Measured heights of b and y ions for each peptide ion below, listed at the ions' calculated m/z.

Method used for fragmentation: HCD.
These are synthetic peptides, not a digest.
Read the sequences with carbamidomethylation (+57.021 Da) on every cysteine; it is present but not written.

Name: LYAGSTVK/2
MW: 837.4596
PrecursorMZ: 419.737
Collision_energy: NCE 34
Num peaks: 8
147.113 26 y1
246.181 37 y2
277.155 21 b2
347.229 19 y3
434.261 10 y4
491.282 31 y5
562.320 100 y6
725.383 31 y7

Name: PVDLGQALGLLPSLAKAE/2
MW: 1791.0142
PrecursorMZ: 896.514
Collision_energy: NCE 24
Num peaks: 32
148.060 3 y1
197.128 9 b2
219.098 3 y2
312.155 20 b3
347.193 26 y3
418.230 22 y4
425.239 18 b4
482.261 6 b5
531.314 5 y5
610.320 16 b6
618.346 3 y6
681.357 17 b7
715.398 100 y7
794.441 33 b8
798.454 9 y16++
822.988 62 b17++
828.483 28 y8
847.988 7 y17++
851.462 7 b9
941.567 3 y9
964.546 34 b10
998.588 49 y10
1077.630 75 b11
1111.672 24 y11
1182.709 23 y12
1261.715 8 b13
1310.768 10 y13
1367.789 31 y14
1374.799 11 b14
1445.836 23 b15
1480.873 5 y15
1595.900 13 y16

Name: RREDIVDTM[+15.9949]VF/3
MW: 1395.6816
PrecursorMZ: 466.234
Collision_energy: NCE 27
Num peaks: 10
166.086 42 y1
265.155 10 y2
279.143 5 b4++
385.219 2 b6++
442.733 27 b7++
493.257 35 b8++
557.279 2 b4
566.774 100 b9++
616.309 22 b10++
884.458 2 b7